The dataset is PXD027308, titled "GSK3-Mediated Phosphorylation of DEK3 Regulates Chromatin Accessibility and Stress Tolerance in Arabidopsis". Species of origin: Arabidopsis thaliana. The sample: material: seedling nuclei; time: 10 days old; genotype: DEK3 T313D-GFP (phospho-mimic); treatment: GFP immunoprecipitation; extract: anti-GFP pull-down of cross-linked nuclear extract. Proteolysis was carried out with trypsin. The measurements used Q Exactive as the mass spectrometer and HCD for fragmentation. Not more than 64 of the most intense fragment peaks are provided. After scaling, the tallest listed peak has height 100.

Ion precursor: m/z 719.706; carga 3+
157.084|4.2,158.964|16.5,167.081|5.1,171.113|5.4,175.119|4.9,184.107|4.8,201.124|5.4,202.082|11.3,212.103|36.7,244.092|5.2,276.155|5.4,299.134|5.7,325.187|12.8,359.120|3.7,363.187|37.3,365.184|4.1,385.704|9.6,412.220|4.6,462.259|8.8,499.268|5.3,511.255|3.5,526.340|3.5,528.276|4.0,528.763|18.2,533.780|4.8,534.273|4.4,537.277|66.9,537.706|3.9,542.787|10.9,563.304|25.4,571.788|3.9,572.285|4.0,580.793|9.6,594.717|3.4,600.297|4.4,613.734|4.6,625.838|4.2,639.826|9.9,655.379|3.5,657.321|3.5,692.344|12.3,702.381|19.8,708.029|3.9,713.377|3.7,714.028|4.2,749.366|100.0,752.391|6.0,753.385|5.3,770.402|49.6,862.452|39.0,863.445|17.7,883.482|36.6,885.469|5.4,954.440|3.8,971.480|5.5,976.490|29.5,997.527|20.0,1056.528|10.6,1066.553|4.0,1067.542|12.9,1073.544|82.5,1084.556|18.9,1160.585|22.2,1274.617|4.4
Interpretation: IGIKNEDINSPNLGETVSEK (99%)
Modified residues: none | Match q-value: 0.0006 | Observed mass: 2156.096 Da | Residues whose order the peaks leave open: I1-G2, I3-N5, E19-K20
What each peak is:
749.366: y7
1073.544: y10
537.277: y10++
770.402: b7
862.452: y8
363.187: y3
212.103: internal-PN
883.482: b8
976.490: y9
563.304: y5
1160.585: y11
997.527: b9
1084.556: b10
528.763: y10-NH3++
1067.542: b10-NH3
325.187: internal-PNL
692.344: y6
202.082: internal-NS
542.787: b10++
1056.528: y10-NH3
639.826: b12-NH3++
580.793: y11++
385.704: b7++
462.259: y4
752.391: b7-H2O
299.134: internal-NSP
201.124: internal-TV
276.155: y2
171.113: b2
753.385: b7-NH3
499.268: b9++
244.092: internal-NE
533.780: b10-H2O++
184.107: internal-PN-CO
412.220: internal-INSP
534.273: b10-NH3++
1274.617: y12
714.028: parent-NH3+++
1066.553: b10-H2O
528.276: y10-H2O++
572.285: y11-NH3++
571.788: y11-H2O++
359.120: internal-NED
655.379: b6
526.340: b5